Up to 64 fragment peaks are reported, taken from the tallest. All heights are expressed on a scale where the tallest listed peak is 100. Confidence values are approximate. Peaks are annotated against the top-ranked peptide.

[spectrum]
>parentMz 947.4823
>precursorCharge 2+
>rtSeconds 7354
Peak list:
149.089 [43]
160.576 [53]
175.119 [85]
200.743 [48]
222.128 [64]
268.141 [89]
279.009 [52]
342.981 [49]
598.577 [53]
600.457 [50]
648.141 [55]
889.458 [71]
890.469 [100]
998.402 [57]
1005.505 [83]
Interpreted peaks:
175.119,y1
889.458,y7
268.141,b2
890.469,b8
1005.505,b9
Candidates, best first: {"(-17.03)-QRPTVPIDDLLTEEER": 0.90}
Theoretical neutral mass: 1892.9480 Da
Precursor error: +1.1 ppm
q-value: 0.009
Source protein: Uncharacterized protein (CHLRE_09g405200v5, A8J810)
Residues: 244-259
Precursor neutral mass: 1892.950 Da
Order taken from the database: Q1-R2, P3-D8, L10-E15

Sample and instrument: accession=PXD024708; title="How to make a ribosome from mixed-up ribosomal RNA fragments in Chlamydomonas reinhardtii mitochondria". Biological source: Chlamydomonas reinhardtii. Proteolysis was carried out with trypsin. The instrument in this experiment was Q Exactive.